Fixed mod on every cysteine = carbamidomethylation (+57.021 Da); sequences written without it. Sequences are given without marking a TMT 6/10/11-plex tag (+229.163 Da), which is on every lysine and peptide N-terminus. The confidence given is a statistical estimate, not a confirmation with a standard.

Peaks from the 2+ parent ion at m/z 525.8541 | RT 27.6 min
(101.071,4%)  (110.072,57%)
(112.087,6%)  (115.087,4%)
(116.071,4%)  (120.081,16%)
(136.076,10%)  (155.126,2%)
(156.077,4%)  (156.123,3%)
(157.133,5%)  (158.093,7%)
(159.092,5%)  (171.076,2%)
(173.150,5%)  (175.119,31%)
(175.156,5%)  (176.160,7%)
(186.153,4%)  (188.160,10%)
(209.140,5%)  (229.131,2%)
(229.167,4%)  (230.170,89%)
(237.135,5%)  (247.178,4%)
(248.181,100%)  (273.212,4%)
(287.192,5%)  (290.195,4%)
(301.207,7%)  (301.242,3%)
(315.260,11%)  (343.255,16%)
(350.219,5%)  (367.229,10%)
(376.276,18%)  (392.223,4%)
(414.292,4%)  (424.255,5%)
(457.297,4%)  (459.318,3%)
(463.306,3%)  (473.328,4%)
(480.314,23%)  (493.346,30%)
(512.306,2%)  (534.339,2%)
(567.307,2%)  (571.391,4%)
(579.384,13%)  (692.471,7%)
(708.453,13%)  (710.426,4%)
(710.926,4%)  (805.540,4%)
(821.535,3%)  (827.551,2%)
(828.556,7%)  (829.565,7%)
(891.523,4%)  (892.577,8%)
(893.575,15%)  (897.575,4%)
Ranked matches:
  IHVILAR, high
Mods: only the fixed ones
Elemental formula: C46[13C]4H88N13[15N]O10
Monoisotopic mass: 1049.6912 Da
Precursor mass error: +2.3 ppm
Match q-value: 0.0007
Organism: Homo sapiens
Precursor neutral mass: 1049.694 Da
Matched peaks: immonium H (110.072), immonium R-17 (112.087), y1-17 (158.093), y1 (175.119), y2-17 (229.131), intact tag (230.170), a1 (315.260), b1 (343.255), internal-HVI (350.219), internal-HVIL (463.306), b2 (480.314), y5 (571.391), b3 (579.384), b4 (692.471), y6 (708.453)

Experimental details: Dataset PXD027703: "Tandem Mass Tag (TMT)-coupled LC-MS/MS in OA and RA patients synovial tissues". The sample derives from Homo sapiens. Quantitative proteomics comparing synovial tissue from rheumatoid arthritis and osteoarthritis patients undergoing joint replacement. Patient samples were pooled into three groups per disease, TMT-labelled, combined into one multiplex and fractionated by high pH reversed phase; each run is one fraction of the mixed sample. Proteins were digested with trypsin. Instrument: Q Exactive, HCD.